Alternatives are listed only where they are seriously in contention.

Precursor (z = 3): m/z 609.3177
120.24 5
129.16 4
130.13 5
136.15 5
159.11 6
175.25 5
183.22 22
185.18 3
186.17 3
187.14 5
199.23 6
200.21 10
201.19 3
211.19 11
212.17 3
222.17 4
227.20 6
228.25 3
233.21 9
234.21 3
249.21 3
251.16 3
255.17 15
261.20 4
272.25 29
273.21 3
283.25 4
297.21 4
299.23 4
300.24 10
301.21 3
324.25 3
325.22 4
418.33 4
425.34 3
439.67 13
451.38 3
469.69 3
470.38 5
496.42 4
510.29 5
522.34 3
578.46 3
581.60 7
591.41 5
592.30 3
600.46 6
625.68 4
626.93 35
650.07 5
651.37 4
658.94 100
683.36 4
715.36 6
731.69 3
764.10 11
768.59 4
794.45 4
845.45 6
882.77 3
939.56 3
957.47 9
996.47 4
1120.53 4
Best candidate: WLPLPGGLM[Oxidation]GHEYLAR (99%)
Elemental formula: C85H128N22O21S
Precursor error: -1.8 ppm
Matched intensity: 39%
Order not fixed by the main ion series: W1-L2, P3-L4, P5-M9, G10-H11, Y13-A15
Identified fragments:
* 136.15 = imm(Y)
* 175.25 = y1+
* 272.25 = a2+
* 300.24 = b2+
* 439.67 = y12+++
* 510.29 = b4+
* 522.34 = y4+
* 651.37 = y5+
* 658.94 = y12++
* 764.10 = y14++
* 845.45 = y7+

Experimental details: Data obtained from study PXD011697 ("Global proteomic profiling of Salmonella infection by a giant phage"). Recorded for this sample: organism: Salmonella enterica serovar Typhimurium; material: cells; medium: M9CA medium with glucose. enzyme=trypsin. Recorded on Orbitrap Fusion Lumos. Fragment tolerance: 0.5 m/z.